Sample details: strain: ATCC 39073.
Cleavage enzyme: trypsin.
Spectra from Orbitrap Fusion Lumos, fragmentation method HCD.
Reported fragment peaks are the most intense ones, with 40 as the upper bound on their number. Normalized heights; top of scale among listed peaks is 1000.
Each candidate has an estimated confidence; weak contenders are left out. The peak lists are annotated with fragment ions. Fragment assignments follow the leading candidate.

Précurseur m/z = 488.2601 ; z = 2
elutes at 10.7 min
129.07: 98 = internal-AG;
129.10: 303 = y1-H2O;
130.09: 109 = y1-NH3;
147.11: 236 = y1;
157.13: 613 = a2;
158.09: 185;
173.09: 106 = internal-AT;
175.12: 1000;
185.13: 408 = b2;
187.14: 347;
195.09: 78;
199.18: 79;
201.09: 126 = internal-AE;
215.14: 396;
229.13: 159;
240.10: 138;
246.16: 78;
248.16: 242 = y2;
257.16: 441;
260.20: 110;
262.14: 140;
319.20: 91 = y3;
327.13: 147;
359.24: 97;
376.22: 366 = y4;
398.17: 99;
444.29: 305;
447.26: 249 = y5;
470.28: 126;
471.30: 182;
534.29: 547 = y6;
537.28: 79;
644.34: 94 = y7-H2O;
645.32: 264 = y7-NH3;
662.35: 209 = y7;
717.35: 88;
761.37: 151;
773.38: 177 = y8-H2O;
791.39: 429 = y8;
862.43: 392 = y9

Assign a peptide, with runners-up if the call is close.
LAEQSAGATK
Conf.: 99%

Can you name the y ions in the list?
y1, y2, y3, y4, y5, y6, y7, y8 and y9.

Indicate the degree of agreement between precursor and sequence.
Against the calculated m/z of 488.2589, the error is +2.4 ppm.

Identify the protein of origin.
Methyl-accepting chemotaxis sensory transducer (Moth_0740, Q2RKI1), residues 457 to 466 (other genes whose proteins hold it: 2).